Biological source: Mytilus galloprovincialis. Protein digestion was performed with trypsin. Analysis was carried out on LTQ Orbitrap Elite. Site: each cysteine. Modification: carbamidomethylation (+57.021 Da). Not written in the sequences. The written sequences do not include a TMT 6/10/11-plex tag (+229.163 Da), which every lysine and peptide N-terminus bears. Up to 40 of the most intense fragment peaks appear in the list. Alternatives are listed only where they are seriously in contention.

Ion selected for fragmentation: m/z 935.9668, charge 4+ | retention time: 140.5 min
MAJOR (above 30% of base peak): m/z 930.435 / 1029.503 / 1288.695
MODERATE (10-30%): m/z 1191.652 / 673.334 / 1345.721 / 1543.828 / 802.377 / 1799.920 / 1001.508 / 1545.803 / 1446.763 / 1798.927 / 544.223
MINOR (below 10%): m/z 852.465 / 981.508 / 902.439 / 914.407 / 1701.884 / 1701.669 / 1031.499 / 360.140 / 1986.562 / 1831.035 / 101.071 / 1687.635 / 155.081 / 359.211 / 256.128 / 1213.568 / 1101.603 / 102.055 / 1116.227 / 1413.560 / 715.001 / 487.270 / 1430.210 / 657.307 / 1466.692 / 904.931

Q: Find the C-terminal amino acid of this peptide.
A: It is arginine (R).

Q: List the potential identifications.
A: {"EQGEEQVPSTEELQEPGTPTGPPLEHIQEIGR": "99%"}

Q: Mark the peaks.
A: 101.071 -> immonium Q | 102.055 -> immonium E | 155.081 -> int(PG) | 256.128 -> int(PGT) | 359.211 -> b1 | 360.140 -> int(TEE) | 487.270 -> b2 | 544.223 -> int(PSTEE) | 657.307 -> int(PSTEEL) | 673.334 -> b4 | 802.377 -> b5 | 852.465 -> y7 | 902.439 -> a6 | 930.435 -> b6 | 981.508 -> y8 | 1001.508 -> a7 | 1029.503 -> b7 | 1191.652 -> y10 | 1288.695 -> y11 | 1345.721 -> y12 | 1446.763 -> y13 | 1543.828 -> y14 | 1701.884 -> y16 | 1798.927 -> y17 | 1799.920 -> y17 isotope

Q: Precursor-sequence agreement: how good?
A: The error is 0.0 ppm relative to the theoretical m/z of 935.9668.

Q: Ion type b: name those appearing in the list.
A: b1, b2, b4, b5, b6 and b7.

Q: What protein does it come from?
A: Apoptosis regulator BAX (Bax, R4JJI2), residues 48 to 79.